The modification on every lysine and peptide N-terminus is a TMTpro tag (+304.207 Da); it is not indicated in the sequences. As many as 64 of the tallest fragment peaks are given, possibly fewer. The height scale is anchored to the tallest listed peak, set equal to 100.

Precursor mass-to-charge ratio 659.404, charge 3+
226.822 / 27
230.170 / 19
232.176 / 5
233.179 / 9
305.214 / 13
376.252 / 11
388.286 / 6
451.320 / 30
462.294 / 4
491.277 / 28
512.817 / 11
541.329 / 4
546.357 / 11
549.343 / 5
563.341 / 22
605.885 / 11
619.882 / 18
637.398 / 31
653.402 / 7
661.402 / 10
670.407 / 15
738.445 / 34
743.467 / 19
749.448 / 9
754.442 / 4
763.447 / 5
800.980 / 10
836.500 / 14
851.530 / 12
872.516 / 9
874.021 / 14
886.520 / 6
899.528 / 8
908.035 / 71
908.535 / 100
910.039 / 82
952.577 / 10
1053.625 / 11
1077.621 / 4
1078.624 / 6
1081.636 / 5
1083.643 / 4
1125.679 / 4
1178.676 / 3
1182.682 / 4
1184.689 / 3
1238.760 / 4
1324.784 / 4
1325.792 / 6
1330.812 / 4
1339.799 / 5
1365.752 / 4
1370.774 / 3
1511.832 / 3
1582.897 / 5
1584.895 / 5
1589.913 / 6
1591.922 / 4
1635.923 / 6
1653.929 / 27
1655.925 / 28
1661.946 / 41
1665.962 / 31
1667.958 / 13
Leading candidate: ADKTTLTWK (firm, 99%)
Mods: only the fixed ones; Formula: C72[13C]21H153N15[15N]6O24; Bond coverage: 8 of 8; Protein match: Fibronectin type-III domain-containing protein (Bd3610, Q6MHD9); Residues: 75-83; Residues the ladder does not order: none
Explained peaks:
738.445,y3
637.398,y2
451.320,y1
491.277,b2
563.341,b5^2
743.467,y7^2
619.882,b6^2
670.407,b7^2
305.214,tag ion
851.530,y4
512.817,b4^2
376.252,b1
1053.625,y6
800.980,y8^2
661.402,b7-H2O^2
952.577,y5
653.402,precursor-H2O^3
763.447,b8^2
1339.799,b7
462.294,b3^2
1238.760,b6
754.442,b8-H2O^2
1125.679,b5

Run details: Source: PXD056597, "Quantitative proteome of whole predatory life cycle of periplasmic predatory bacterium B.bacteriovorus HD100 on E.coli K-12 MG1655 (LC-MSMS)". In terms of species, the sample is from Bdellovibrio bacteriovorus HD100. Recorded for this sample: strain: HD100 and K-12 MG1655; material: cell pellet; genotype: wild type; medium: Ca/HEPES buffer. Protease: trypsin. The instrument in this experiment was Orbitrap Fusion Lumos.